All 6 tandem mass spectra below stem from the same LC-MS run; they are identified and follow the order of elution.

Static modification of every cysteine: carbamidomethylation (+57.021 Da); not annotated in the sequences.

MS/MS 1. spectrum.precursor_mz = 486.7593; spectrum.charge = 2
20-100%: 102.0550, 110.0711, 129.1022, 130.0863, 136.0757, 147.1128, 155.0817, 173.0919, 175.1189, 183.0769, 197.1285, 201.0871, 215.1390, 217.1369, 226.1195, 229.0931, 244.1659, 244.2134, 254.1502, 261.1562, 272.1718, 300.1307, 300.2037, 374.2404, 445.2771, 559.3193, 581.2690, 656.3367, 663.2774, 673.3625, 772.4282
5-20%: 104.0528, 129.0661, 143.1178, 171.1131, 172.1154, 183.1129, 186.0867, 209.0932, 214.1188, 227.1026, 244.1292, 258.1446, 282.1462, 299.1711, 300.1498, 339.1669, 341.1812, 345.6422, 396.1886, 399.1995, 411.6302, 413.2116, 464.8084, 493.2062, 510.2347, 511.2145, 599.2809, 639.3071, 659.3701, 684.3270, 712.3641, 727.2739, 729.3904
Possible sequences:
1) EAVNNAINK	very strong, 99%
Mods: none
Monoisotopic mass: 971.5036 Da
Intensity explained: 54%
Organism: Entamoeba histolytica
Peak assignments:
| m/z | ion |
|---|---|
| 673.3625 | y6 |
| 129.1022 | y1-H2O |
| 261.1562 | y2 |
| 173.0919 | a2 |
| 147.1128 | y1 |
| 201.0871 | b2 |
| 300.1307 | internal NNA |
| 772.4282 | y7 |
| 374.2404 | y3 |
| 102.0550 | a1 |
| 559.3193 | y5 |
| 656.3367 | y6-NH3 |
| 445.2771 | y4 |
| 183.0769 | b2-H2O |
| 130.0863 | y1-NH3 |
| 229.0931 | internal NN |
| 581.2690 | b6-H2O |
| 143.1178 | internal AV-CO |
| 244.1292 | y2-NH3 |
| 171.1131 | internal AV |
| 599.2809 | b6 |
| 399.1995 | internal AVNN |
| 282.1462 | b3-H2O |
| 214.1188 | internal VN |
| 413.2116 | internal NNAI |
| 396.1886 | b4-H2O |
| 299.1711 | internal NAI |
| 510.2347 | b5-H2O |
| 186.0867 | internal NA |
| 511.2145 | b5-NH3 |
| 712.3641 | b7 |

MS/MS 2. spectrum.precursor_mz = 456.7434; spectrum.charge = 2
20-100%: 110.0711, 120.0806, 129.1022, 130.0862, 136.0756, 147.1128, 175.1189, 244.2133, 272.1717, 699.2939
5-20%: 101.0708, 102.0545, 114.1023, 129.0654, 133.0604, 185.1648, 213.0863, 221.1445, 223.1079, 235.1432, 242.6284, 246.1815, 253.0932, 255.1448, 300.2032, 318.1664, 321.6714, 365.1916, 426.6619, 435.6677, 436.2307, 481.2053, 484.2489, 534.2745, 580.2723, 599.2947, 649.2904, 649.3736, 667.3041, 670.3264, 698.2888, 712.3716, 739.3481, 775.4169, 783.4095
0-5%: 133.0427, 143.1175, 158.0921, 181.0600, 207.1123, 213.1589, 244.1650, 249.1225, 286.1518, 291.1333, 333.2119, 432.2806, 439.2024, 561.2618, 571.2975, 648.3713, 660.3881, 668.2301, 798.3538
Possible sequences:
1) HDLDVSVK	very strong, 99%
Mods: none
Monoisotopic mass: 911.4712 Da
Intensity explained: 33%
Peak assignments:
| m/z | ion |
|---|---|
| 110.0711 | immonium H |
| 129.1022 | y1-H2O |
| 147.1128 | y1 |
| 130.0862 | y1-NH3 |
| 253.0932 | b2 |
| 649.2904 | b6-H2O |
| 481.2053 | b4 |
| 667.3041 | b6 |
| 775.4169 | y7 |
| 580.2723 | b5 |
| 246.1815 | y2 |
| 333.2119 | y3 |
| 660.3881 | y6 |
| 432.2806 | y4 |
Further peaks fit a co-eluting peptide: GGIHAYASQPDPR [z=3] - y1 175.1189, y2 272.1717, b4 365.1916, b5 436.2307, y4 484.2489, b6 599.2947, b7 670.3264

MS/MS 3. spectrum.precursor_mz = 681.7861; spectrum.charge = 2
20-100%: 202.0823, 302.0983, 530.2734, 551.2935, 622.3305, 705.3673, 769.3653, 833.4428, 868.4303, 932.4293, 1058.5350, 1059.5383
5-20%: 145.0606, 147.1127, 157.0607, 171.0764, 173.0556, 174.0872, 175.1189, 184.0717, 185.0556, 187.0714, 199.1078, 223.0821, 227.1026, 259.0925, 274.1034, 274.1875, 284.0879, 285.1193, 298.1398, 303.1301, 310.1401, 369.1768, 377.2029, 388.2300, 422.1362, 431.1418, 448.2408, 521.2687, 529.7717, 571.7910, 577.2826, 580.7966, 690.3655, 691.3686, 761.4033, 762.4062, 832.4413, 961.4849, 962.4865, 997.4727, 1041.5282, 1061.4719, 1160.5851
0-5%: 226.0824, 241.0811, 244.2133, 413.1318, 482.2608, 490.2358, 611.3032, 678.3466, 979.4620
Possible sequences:
1) DGEEYM[Oxidation]AYNVR	very strong, 99%
Mods: oxidation on M6
Monoisotopic mass: 1361.5558 Da
Intensity explained: 36%
Organism: Entamoeba histolytica
Peak assignments:
| m/z | ion |
|---|---|
| 622.3305 | y5 |
| 868.4303 | y7-CH4SO |
| 705.3673 | y6-CH4SO |
| 769.3653 | y6 |
| 932.4293 | y7 |
| 302.0983 | b3 |
| 551.2935 | y4 |
| 173.0556 | b2 |
| 997.4727 | y8-CH4SO |
| 388.2300 | y3 |
| 175.1189 | y1 |
| 1061.4719 | y8 |
| 284.0879 | b3-H2O |
| 145.0606 | a2 |
| 431.1418 | b4 |
| 274.1875 | y2 |
| 274.1034 | a3 |
| 413.1318 | b4-H2O |
Further peaks fit a co-eluting peptide: NSTPEAAIEATEK [z=2] - y1 147.1127, b2 202.0823, b3 303.1301, y3 377.2029, y4 448.2408, y5 577.2826, y6 690.3655, y7 761.4033, y8 832.4413, y9 961.4849, y10 1058.5350

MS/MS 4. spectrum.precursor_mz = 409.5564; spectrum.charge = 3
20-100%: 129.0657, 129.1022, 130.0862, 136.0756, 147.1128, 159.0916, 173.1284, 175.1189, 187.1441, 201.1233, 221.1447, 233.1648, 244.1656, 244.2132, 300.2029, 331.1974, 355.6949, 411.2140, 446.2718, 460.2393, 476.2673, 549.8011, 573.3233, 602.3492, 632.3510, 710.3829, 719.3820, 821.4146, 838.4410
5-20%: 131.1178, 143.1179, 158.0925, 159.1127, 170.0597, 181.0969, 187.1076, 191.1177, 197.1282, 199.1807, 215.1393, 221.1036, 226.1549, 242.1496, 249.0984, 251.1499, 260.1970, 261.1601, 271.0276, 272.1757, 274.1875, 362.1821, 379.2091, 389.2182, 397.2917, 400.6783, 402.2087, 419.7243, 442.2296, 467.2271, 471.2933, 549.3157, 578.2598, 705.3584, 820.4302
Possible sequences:
1) GAFIQHLESPK	very strong, 99%
Mods: none
Monoisotopic mass: 1225.6455 Da
Intensity explained: 43%
Organism: Entamoeba histolytica
Peak assignments:
| m/z | ion |
|---|---|
| 710.3829 | y6 |
| 129.1022 | y1-H2O |
| 129.0657 | b2 |
| 147.1128 | y1 |
| 411.2140 | y7-NH3 2+ |
| 244.1656 | y2 |
| 476.2673 | y8 2+ |
| 573.3233 | y5 |
| 838.4410 | y7 |
| 130.0862 | y1-NH3 |
| 331.1974 | y3 |
| 355.6949 | y6 2+ |
| 821.4146 | y7-NH3 |
| 460.2393 | y4 |
| 549.8011 | y9 2+ |
| 419.7243 | y7 2+ |
| 379.2091 | internal IQH |
| 820.4302 | y7-H2O |
| 467.2271 | internal HLES |
| 226.1549 | y2-H2O |
| 389.2182 | b4 |
| 442.2296 | y4-H2O |

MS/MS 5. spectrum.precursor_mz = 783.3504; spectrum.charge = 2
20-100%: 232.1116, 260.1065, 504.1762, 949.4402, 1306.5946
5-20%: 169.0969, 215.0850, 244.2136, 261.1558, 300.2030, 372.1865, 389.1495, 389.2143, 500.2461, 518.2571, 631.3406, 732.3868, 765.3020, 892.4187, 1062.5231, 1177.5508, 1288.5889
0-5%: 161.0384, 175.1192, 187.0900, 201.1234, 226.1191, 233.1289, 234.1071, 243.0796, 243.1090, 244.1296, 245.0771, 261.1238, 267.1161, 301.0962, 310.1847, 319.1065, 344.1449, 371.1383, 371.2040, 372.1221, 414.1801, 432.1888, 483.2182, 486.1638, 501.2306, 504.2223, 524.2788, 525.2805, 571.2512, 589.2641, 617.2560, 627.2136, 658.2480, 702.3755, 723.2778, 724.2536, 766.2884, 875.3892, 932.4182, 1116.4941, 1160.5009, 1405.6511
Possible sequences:
1) CVEDIGCTIEQNK	very strong, 99%
Mods: only the fixed ones
Monoisotopic mass: 1564.6861 Da
Intensity explained: 78%
Organism: Entamoeba histolytica
Peak assignments:
| m/z | ion |
|---|---|
| 232.1116 | a2 |
| 949.4402 | y8 |
| 260.1065 | b2 |
| 504.1762 | b4 |
| 1306.5946 | y11 |
| 1177.5508 | y10 |
| 518.2571 | y4 |
| 1062.5231 | y9 |
| 389.1495 | b3 |
| 732.3868 | y6 |
| 261.1558 | y2 |
| 389.2143 | y3 |
| 372.1865 | y3-NH3 |
| 892.4187 | y7 |
| 631.3406 | y5 |
| 500.2461 | y4-H2O |
| 1288.5889 | y11-H2O |
| 245.0771 | internal ED |
| 371.2040 | y3-H2O |
| 589.2641 | a5 |
| 932.4182 | y8-NH3 |
| 617.2560 | b5 |
| 486.1638 | b4-H2O |
| 319.1065 | internal GCT |
| 244.1296 | y2-NH3 |
| 243.1090 | internal QN |
| 371.1383 | b3-H2O |
| 301.0962 | internal GCT-H2O |
| 501.2306 | y4-NH3 |
| 432.1888 | internal IGCT |
| 344.1449 | internal VED |
| 1405.6511 | y12 |
| 875.3892 | y7-NH3 |

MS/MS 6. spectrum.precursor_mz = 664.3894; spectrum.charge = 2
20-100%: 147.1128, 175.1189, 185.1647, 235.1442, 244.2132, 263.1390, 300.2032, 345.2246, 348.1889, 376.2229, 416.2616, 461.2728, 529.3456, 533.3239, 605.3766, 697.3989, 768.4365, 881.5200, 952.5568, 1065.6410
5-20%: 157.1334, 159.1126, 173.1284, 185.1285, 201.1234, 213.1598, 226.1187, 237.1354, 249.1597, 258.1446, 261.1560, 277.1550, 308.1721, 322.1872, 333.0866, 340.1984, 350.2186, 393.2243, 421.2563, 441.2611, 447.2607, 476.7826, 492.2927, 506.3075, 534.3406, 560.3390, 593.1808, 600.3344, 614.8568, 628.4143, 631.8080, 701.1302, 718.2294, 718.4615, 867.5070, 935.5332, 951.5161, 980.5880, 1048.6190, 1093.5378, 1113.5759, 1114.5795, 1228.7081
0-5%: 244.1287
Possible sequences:
1) VYLALAHVISNK	very strong, 99%
Mods: none
Monoisotopic mass: 1326.7660 Da
Intensity explained: 70%
Organism: Entamoeba histolytica
Peak assignments:
| m/z | ion |
|---|---|
| 235.1442 | a2 |
| 263.1390 | b2 |
| 952.5568 | y9 |
| 768.4365 | b7 |
| 1065.6410 | y10 |
| 881.5200 | y8 |
| 348.1889 | y3 |
| 697.3989 | y6 |
| 376.2229 | b3 |
| 147.1128 | y1 |
| 461.2728 | y4 |
| 533.3239 | y10 2+ |
| 185.1647 | internal VI-CO |
| 476.7826 | y9 2+ |
| 249.1597 | internal YL-CO |
| 560.3390 | b5 |
| 157.1334 | internal LA-CO |
| 447.2607 | b4 |
| 614.8568 | y11 2+ |
| 421.2563 | internal LAHV |
| 261.1560 | y2 |
| 201.1234 | internal IS |
| 277.1550 | internal YL |
| 185.1285 | internal LA |
| 173.1284 | internal IS-CO |
| 308.1721 | internal AHV |
| 867.5070 | b8 |
| 213.1598 | internal VI |
| 441.2611 | y8 2+ |
| 1228.7081 | y11 |
| 393.2243 | internal ALAH |
| 322.1872 | internal LAH |
| 1048.6190 | y10-NH3 |
| 935.5332 | y9-NH3 |
| 237.1354 | internal HV |
| 980.5880 | b9 |
| 350.2186 | internal HVI |
| 340.1984 | y6-H2O 2+ |
| 244.1287 | y2-NH3 |

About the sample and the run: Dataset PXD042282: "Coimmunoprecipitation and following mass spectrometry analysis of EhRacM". Sample species: Entamoeba histolytica HM-1:IMSS. Experimental condition: strain: HM-1:IMSS; material: trophozoites; genotype: empty vector (pEhEx-HA mock); treatment: DSP crosslinking; medium: BIS medium; extract: anti-HA co-immunoprecipitation eluate. The peptides result from digestion with trypsin. Mass spectrometer: Orbitrap Fusion Lumos.